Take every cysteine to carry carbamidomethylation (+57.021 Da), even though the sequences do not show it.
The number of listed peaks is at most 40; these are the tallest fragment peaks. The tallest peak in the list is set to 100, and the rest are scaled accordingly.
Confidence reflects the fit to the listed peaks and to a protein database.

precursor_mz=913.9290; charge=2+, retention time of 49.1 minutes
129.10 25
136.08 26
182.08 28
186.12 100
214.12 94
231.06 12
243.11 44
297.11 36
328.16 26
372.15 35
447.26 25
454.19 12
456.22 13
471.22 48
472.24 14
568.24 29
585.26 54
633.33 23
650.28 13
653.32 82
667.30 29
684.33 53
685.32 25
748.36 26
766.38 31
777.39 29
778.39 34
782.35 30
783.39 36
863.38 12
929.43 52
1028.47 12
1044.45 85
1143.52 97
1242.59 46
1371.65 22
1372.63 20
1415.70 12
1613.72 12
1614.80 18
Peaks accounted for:
182.08 y1 +Y
297.11 y2 +D
653.32 y5 +KLD
782.35 y6 +E
929.43 y7 +F
1044.45 y8 +D
1143.52 y9 +V
1242.59 y10 +V
1371.65 y11 +E
1613.72 y13 +NQ
214.12 b2 +NV
328.16 b3 +N
456.22 b4 +Q
585.26 b5 +E
684.33 b6 +V
783.39 b7 +V
1415.70 b12
568.24 b5-NH3
667.30 b6-NH3
766.38 b7-NH3
1028.47 b9-NH3
186.12 a2
231.06 DD internal
243.11 NQ internal
372.15 NQE internal
471.22 VNQE internal
136.08 imm. Y
What it could be:
1. NVNQEVVDFEKLDDY 99%
PTMs: none
Monoisotopic mass: 1825.8370 Da
Mass error: +3.5 ppm
Intensity explained: 81%
Protein: Protein HTATIP2 (HTATIP2, Q9BUP3)
Protein's organism: Homo sapiens
Precursor neutral mass: 1825.843 Da

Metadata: Sample from Homo sapiens. Fragmentation was carried out by HCD.